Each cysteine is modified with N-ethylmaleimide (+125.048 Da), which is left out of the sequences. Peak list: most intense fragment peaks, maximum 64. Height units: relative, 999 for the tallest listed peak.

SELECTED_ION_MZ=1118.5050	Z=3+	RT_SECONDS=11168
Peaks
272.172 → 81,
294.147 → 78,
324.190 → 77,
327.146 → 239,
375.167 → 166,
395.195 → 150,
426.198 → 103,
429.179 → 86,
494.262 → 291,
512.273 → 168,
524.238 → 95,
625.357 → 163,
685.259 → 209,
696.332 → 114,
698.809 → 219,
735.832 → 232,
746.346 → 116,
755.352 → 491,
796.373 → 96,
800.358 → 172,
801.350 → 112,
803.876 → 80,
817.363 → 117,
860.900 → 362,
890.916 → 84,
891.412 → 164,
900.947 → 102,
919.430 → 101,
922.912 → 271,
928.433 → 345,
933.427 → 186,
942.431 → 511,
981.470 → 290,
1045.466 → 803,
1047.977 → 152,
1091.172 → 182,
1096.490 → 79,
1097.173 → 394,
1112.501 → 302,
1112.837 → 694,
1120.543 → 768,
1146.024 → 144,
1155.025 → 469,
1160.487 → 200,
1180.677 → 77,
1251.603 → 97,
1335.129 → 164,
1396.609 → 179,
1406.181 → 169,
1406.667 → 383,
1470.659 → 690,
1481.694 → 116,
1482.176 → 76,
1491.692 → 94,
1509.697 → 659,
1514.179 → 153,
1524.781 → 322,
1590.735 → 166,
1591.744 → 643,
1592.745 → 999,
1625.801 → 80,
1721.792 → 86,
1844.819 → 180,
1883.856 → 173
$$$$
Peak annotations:
294.147  y2
395.195  y3
524.238  y4
801.350  y6
1045.466  y8
1160.487  y9
1470.659  y12
735.832  y12++
817.363  y13++
1844.819  y15
922.912  y15++
1335.129  y22++
1514.179  y25++
327.146  b2
685.259  b5
1396.609  b11
698.809  b11++
1509.697  b12
755.352  b12++
803.876  b13++
860.900  b14++
1883.856  b15
942.431  b15++
1047.977  b17++
1155.025  b19++
981.470  y8-CH4SO
1096.490  y9-CH4SO
1406.667  y12-CH4SO
890.916  y15-CH4SO++
1491.692  b12-H2O
746.346  b12-H2O++
933.427  b15-H2O++
1146.024  b19-H2O++
1481.694  a12
1097.173  parent-CH4SO+++
1112.501  parent-H2O+++
1112.837  parent-NH3+++
375.167  int. PNY
426.198  int. PNVD
891.412  y15-CH4SO++ isotope
Leading candidate: (ac)-HFNEDSPRLEEIPNYPNVDPFNYETM(ox)K [possible]
Neutral mass: 3352.493 Da

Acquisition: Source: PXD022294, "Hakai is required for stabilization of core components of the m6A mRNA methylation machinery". Sampled organism(s): Drosophila melanogaster. Experimental condition: strain: S2R+; material: cells; genotype: control knockdown (lacZ dsRNA). Digestion enzyme: trypsin. Instrument and fragmentation method: Q Exactive Plus, HCD.